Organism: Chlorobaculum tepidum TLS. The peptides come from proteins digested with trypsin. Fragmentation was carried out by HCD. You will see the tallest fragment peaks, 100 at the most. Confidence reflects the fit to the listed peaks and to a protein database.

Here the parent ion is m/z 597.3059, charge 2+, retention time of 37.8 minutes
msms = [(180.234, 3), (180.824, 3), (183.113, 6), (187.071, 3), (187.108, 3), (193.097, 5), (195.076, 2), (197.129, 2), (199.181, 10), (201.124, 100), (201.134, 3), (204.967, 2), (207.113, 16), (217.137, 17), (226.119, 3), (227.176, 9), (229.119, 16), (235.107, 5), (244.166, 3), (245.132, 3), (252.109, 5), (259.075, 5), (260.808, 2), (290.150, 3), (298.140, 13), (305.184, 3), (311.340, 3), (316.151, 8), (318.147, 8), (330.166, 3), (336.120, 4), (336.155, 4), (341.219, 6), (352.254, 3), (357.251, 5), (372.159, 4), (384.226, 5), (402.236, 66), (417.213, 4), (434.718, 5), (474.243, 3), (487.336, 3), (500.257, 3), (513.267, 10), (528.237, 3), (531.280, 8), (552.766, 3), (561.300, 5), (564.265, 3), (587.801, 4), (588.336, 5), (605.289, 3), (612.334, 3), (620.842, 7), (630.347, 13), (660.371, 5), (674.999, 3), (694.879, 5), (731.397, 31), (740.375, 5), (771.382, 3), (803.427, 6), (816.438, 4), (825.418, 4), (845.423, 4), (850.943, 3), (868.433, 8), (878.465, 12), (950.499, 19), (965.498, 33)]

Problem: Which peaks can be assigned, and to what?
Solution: {"201.124": "a(2)", "402.236": "y(4)", "965.498": "y(9)", "731.397": "y(7)", "229.119": "b(2)", "207.113": "int SF-CO", "630.347": "y(6)", "298.140": "b(3)-H2O", "878.465": "y(8)", "513.267": "y(5)-H2O", "531.280": "y(5)", "318.147": "int SFT-H2O", "316.151": "b(3)", "235.107": "int SF", "384.226": "y(4)-H2O", "336.155": "int SFT", "612.334": "y(6)-H2O", "474.243": "y(9)-H2O²⁺", "305.184": "y(3)", "330.166": "int TVE", "564.265": "b(5)"}

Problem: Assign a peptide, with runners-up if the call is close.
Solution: DISFTVEPGTK
How sure: 99%

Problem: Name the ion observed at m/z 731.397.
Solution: m/z 731.397: y(7), the last 7 residues (TVEPGTK), charge 1+.

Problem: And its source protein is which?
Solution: ABC transporter, ATP-binding protein (CT1501, Q8KCC2), residues 358 to 368.